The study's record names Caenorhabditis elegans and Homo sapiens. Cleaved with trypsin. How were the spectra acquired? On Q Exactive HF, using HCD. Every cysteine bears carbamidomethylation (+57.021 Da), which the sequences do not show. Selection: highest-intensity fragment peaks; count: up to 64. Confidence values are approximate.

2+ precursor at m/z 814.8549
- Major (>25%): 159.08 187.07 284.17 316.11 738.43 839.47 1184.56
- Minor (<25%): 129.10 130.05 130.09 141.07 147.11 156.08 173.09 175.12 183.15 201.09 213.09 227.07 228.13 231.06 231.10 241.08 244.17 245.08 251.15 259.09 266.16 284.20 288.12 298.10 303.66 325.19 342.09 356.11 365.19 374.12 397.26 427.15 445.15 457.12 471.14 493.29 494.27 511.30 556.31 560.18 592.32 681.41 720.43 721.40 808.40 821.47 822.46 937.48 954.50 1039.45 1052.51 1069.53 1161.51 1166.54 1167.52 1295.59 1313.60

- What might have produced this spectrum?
  DAEEDDDTGGINLHK (prob. 99%)

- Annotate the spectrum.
  147.11 [y1], 284.17 [y2], 397.26 [y3], 511.30 [y4], 681.41 [y6], 738.43 [y7], 839.47 [y8], 954.50 [y9], 1069.53 [y10], 1184.56 [y11], 1313.60 [y12], 187.07 [b2], 316.11 [b3], 445.15 [b4], 560.18 [b5], 129.10 [y1-H2O], 130.09 [y1-NH3], 266.16 [y2-H2O], 493.29 [y4-H2O], 494.27 [y4-NH3], 721.40 [y7-NH3], 821.47 [y8-H2O], 937.48 [y9-NH3], 1166.54 [y11-H2O], 1167.52 [y11-NH3], 1295.59 [y12-H2O], 298.10 [b3-H2O], 427.15 [b4-H2O], 159.08 [a2], 288.12 [a3], 173.09 [AE-CO internal], 201.09 [AE internal], 227.07 [ED-H2O internal], 228.13 [IN internal], 231.06 [DD internal], 231.10 [EE-CO internal], 241.08 [EE-H2O internal], 245.08 [ED internal], 251.15 [LH internal], 259.09 [EE internal], 356.11 [EED-H2O internal], 365.19 [NLH internal], 374.12 [EED internal]

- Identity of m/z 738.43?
  The annotation at m/z 738.43 is y7, which stands for the last 7 residues (GGINLHK), charge 1+.

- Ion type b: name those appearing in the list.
  b2, b3, b4 and b5.